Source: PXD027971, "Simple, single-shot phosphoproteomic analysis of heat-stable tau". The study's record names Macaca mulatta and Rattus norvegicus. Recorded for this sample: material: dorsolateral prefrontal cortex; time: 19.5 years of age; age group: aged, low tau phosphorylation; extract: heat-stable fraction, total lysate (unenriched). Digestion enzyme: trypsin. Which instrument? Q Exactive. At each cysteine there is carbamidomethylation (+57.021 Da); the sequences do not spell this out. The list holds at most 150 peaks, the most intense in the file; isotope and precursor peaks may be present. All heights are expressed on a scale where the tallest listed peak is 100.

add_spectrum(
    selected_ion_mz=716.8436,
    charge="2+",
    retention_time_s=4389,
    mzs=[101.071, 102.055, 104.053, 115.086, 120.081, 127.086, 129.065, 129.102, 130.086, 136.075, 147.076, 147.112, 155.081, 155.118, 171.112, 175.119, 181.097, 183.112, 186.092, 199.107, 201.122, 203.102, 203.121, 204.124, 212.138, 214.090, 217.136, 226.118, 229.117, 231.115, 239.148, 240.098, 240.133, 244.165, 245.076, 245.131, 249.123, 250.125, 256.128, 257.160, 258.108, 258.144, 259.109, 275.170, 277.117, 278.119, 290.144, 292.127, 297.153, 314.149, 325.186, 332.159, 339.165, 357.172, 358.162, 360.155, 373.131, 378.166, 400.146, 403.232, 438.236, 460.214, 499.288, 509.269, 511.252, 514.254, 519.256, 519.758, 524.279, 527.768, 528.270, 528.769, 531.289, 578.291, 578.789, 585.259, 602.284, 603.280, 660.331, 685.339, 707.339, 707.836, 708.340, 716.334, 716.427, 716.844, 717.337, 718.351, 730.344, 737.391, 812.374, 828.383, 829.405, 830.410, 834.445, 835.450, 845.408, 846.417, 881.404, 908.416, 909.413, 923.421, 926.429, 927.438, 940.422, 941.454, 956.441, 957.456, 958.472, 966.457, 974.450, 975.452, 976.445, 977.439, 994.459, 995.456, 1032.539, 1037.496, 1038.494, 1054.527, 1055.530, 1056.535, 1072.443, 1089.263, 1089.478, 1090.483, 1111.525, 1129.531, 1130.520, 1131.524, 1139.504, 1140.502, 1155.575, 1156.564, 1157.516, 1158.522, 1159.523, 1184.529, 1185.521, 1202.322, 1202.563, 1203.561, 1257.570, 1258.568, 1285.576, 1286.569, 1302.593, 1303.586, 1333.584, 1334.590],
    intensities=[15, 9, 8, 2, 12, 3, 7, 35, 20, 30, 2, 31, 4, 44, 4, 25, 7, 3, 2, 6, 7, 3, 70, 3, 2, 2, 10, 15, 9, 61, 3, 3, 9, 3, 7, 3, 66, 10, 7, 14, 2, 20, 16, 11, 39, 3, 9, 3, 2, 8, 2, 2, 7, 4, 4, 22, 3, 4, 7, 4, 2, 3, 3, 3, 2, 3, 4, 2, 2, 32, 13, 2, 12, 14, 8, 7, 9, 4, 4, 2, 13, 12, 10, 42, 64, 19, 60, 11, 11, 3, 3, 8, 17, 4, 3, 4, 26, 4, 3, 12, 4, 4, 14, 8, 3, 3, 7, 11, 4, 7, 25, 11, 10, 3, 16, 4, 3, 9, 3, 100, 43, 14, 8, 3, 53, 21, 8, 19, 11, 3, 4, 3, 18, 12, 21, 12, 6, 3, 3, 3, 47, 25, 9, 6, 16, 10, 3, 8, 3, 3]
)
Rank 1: VMLDEQGEQLDR
Chance of being right: 99%
Calculated monoisotopic mass: 1431.6664 Da | Precursor mass error: +4.4 ppm | Explained intensity: 28% | Bonds covered: 10 of 11 | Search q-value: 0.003 | Order not fixed by the main ion series: Q6-G7
Fragment matches: Q immonium = 101.071 | E immonium = 102.055 | M immonium = 104.053 | y1 = 175.119 | a2 = 203.121 | a2 isotope = 204.124 | b2 = 231.115 | y2 = 290.144 | internal-LDE = 358.162 | internal-MLD = 360.155 | y3 = 403.232 | y4-NH3 = 514.254 | y4 = 531.289 | y5 = 660.331 | prec++ = 716.844 | y7-NH3 = 828.383 | y7 = 845.408 | y7 isotope = 846.417 | y8-H2O = 956.441 | y8 = 974.450 | y8 isotope = 975.452 | y9-NH3 = 1072.443 | y9 = 1089.478 | y9 isotope = 1090.483 | y10-NH3 = 1185.521 | y10 = 1202.563 | y10 isotope = 1203.561 | y11 = 1333.584 | y11 isotope = 1334.590